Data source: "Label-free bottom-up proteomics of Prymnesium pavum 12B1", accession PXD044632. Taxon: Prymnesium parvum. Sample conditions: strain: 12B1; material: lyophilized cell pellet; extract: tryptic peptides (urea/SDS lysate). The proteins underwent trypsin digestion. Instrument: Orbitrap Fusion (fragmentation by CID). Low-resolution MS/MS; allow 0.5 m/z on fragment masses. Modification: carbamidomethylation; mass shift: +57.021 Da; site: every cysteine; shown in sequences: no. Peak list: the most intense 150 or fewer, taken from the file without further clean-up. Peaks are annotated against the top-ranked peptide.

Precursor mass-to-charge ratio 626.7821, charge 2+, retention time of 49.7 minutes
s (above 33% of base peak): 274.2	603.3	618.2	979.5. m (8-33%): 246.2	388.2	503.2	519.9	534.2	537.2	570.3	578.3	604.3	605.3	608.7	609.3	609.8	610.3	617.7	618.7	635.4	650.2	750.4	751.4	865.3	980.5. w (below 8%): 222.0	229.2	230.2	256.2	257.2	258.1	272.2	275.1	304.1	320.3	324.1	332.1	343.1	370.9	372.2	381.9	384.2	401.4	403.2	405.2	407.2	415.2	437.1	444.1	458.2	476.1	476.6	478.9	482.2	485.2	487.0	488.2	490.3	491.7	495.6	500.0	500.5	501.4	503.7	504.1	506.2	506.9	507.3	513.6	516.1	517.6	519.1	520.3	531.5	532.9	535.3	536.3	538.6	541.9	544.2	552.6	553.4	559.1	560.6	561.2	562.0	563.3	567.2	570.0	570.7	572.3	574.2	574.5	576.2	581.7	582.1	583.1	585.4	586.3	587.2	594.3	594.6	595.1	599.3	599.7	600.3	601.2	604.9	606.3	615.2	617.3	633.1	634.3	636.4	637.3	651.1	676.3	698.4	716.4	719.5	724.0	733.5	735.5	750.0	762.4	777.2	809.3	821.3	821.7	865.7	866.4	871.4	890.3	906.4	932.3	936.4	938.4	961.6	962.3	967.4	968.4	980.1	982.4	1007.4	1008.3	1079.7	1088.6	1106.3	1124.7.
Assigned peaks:
y_3	405.2
y_4	506.2
y_5	603.3
y_6	750.4
y_7	865.3
y_8	979.5
y_9^2	570.3
b_2	274.2
b_3	388.2
b_4	503.2
b_5	650.2
b_2-H2O	256.2
b_4-H2O	485.2
a_2	246.2
precursor-H2O^2	618.2
y_5+i	604.3
b_5+i	651.1
y_6+i	751.4
Candidate peptides:
1) LCNDFPTTER | confident
Mods: only the fixed ones
Calculated monoisotopic mass: 1251.5554 Da
Mass error: -4.6 ppm
Cleavages seen: 7 of 9
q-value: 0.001
Protein: CS domain-containing protein (AB1Y20_012151, A0AB34IRA0)
Protein positions: 320-329
Organism: Prymnesium parvum
Neutral mass: 1251.550 Da